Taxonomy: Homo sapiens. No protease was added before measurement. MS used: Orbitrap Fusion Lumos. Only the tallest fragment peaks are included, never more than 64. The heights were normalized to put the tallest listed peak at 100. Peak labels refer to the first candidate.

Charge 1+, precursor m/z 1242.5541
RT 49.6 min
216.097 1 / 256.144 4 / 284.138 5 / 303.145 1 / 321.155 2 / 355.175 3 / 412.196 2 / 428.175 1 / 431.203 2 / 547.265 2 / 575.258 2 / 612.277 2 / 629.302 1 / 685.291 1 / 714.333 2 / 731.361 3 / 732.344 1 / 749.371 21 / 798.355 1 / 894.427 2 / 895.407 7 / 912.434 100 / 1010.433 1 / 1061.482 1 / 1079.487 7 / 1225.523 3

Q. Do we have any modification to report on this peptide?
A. No.

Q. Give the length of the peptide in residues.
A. Residue count: 10.

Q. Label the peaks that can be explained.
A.
y5+ 629.302
y7+ 912.434
b2+ 216.097
b4+ 428.175
b6+ 685.291
b9+ 1061.482
y5-NH3+ 612.277
y6-NH3+ 798.355
y7-NH3+ 895.407
y8-NH3+ 1010.433
precursor-NH3+ 1225.523
internal-PW-CO 256.144
internal-PW 284.138
internal-PWA 355.175
internal-PWAG 412.196
internal-PWAGY 575.258
internal-PWAGYR 731.361

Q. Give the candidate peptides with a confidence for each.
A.
* NTDPWAGYRY (secure, 99%)

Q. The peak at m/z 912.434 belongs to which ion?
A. Ion y7+ is the peak at m/z 912.434: the last 7 residues (PWAGYRY), charge 1+.

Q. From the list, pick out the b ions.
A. b2, b4, b6 and b9.

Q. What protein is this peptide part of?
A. Methionine aminopeptidase 1 (METAP1, P53582), residues 74 to 83.

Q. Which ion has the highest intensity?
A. The ion at m/z 912.434 is y7+, corresponding to the last 7 residues (PWAGYRY), charge 1+.